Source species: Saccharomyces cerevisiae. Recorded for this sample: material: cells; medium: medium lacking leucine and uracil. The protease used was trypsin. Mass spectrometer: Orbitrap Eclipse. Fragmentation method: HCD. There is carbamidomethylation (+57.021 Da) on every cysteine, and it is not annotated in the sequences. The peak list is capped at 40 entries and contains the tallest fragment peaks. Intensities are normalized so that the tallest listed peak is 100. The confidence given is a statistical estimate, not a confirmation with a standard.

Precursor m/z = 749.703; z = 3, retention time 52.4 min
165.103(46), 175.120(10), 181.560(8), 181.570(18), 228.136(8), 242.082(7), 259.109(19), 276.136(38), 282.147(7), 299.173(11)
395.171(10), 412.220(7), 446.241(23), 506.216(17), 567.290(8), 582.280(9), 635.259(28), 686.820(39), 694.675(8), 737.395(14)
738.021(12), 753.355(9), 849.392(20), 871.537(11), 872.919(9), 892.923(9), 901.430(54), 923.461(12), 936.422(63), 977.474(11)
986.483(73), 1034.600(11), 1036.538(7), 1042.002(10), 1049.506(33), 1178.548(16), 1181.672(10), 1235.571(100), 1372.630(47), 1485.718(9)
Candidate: FQK(ac)GSATLHGEISTLENCGR
Confidence: high, 99%
Alternatives: -
Mods: acetylation on K3
Chemical formula: C94H151N29O33S
Backbone bonds with an ion: 13 of 19
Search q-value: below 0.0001
Source protein: Cytosine deaminase (FCY1, Q12178)
Location: 54-73
Species: Saccharomyces cerevisiae
Neutral mass: 2246.087 Da
Residues whose order the peaks leave open: F1-Q2, S5-T7, T14-L15, N17-G19
Fragment matches: y1 175.120, int(K(ac)G) 228.136, b2-NH3 259.109, b2 276.136, int(QK(ac)) 299.173, b3 446.241, y4 506.216, y5 635.259, y12 2+ 686.820, y7 849.392, y16 2+ 872.919, y17-NH3 2+ 892.923, y17 2+ 901.430, y8 936.422, y18-H2O 2+ 977.474, y18 2+ 986.483, y19-NH3 2+ 1042.002, y9 1049.506, y10 1178.548, y11 1235.571, y12 1372.630, y13 1485.718